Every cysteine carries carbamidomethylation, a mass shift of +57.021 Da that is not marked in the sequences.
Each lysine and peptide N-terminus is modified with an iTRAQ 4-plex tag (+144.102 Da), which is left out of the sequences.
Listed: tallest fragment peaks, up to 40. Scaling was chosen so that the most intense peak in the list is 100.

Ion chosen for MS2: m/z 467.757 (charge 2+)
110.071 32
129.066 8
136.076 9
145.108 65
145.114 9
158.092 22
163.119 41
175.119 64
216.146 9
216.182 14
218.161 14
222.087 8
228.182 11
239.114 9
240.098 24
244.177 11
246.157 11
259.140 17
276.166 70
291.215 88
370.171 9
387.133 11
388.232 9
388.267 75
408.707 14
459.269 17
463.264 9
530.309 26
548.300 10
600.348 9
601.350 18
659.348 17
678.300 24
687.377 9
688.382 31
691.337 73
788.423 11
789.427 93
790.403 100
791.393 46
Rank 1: VGSAAQ(deam)TR
Estimated probability: 99%
Modifications: deamidation on Q6; Formula: C35[13C]3H67N12[15N]O14; Matched intensity: 35%; Backbone bonds with an ion: 6 of 7; Protein: ATP synthase F(1) complex subunit alpha, mitochondrial (Atp5f1a, Q03265); Species: Mus musculus; Order not shown by the fragments: G2-S3
Explained peaks: {"145.108": "intact tag", "158.092": "y1-NH3", "175.119": "y1", "216.182": "a1", "244.177": "b1", "259.140": "y2-NH3", "276.166": "y2", "388.232": "b3", "459.269": "b4", "530.309": "b5", "659.348": "b6", "691.337": "y7"}

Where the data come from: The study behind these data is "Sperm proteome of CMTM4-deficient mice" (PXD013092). This sample is of Mus musculus origin. Experimental condition: material: sperm; itraq mix: Cmtm4 knockout and wild type. Protease: trypsin. Source instrument: Q Exactive.